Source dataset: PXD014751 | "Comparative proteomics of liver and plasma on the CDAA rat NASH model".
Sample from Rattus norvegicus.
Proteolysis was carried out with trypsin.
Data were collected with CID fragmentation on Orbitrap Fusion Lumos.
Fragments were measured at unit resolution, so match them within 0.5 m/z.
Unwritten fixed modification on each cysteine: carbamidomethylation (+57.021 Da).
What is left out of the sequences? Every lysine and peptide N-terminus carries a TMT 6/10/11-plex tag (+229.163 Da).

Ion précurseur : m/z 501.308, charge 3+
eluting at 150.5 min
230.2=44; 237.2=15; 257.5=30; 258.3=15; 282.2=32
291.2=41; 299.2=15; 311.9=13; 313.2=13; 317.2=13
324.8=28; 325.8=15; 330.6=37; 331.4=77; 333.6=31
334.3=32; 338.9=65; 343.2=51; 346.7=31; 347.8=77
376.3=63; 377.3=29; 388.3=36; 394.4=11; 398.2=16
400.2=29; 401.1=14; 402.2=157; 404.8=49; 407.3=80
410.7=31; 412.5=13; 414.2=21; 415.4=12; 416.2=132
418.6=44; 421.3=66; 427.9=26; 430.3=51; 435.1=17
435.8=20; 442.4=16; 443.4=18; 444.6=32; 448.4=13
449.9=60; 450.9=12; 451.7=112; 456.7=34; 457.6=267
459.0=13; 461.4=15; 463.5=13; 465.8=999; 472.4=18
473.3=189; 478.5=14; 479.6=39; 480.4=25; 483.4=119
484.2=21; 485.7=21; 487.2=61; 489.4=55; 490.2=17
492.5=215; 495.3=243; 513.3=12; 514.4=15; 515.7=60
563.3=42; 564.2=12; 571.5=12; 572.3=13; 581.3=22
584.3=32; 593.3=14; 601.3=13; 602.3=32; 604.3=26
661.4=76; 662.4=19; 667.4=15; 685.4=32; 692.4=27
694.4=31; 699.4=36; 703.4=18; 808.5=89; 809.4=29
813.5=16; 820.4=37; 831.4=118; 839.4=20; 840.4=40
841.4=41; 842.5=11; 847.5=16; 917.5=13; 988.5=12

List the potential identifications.
INGM(ox)VGLVPK - very high, 99%

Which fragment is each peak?
b7++ at 465.8, y2+ at 473.3, b4+ at 661.4, y6++ at 421.3, y1+ at 376.3, b1+ at 343.2, y4+ at 685.4, b4+ 13C at 662.4